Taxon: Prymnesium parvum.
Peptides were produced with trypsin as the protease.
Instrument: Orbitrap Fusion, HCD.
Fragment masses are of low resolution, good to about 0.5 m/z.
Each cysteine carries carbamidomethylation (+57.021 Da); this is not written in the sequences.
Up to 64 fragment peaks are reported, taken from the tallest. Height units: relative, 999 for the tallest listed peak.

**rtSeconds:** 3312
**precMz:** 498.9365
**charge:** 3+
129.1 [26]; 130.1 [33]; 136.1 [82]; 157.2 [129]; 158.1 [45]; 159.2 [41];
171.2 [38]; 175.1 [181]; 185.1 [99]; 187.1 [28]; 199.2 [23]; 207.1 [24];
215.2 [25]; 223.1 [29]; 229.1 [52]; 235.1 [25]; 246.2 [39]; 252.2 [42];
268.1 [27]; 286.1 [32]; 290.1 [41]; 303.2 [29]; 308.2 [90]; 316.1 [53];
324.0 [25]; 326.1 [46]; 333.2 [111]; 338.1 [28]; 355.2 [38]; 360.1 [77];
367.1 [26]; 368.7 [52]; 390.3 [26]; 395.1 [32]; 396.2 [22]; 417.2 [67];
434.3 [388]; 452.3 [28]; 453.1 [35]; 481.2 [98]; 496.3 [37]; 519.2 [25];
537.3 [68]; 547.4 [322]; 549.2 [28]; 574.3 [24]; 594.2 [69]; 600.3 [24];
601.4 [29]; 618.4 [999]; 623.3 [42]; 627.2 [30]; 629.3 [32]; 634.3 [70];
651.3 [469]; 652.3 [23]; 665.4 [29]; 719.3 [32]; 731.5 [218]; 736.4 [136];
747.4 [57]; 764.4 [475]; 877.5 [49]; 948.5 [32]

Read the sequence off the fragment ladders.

Precursor record: m/z 498.9365 | charge 3+ | neutral mass 1493.788 Da.

y series, C-terminal end first, starting from the mass of water plus a proton (19.018):
y1 175.1: +156.1 = R
y2 246.2: +71.1 = A
y3 333.2: +87.0 = S
y4 434.3: +101.1 = T
y5 547.4: +113.1 = L/I
y6 618.4: +71.0 = A
y7 731.5: +113.1 = L/I
Last y ion to whole peptide (MH+): 763.3 = a stretch of undetermined residues

b fragments, read from the N-terminus, starting with one proton (1.007):
b2 171.2: +170.2 = possibly A + V, or G + L/I (order not shown)
b3 308.2: +137.0 = H
b? 651.3: +343.1 = a stretch of undetermined residues
b? 764.4: +113.1 = L/I
b? 877.5: +113.1 = L/I
b? 948.5: +71.0 = A

Partial sequence: <170.2>H<343.1>LLALTSAR. Any L could be I.

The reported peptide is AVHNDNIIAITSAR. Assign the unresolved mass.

170.2 = AV (calculated 170.106)
343.1 = NDN (calculated 343.113)
Whole peptide: calculated 1493.795 Da, measured 1493.788.

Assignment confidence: high
Ions assigned: 618.4 is y6; 764.4 is b7; 651.3 is b6; 434.3 is y4; 547.4 is y5; 731.5 is y7; 175.1 is y1; 736.4 is a7; 157.2 is y1-H2O; 333.2 is y3; 308.2 is b3; 634.3 is b6-NH3; 417.2 is y4-NH3; 229.1 is y2-NH3; 877.5 is b8; 246.2 is y2; 171.2 is b2; 948.5 is b9; 601.4 is y6-NH3; 519.2 is b5-H2O; 652.3 is b6 13C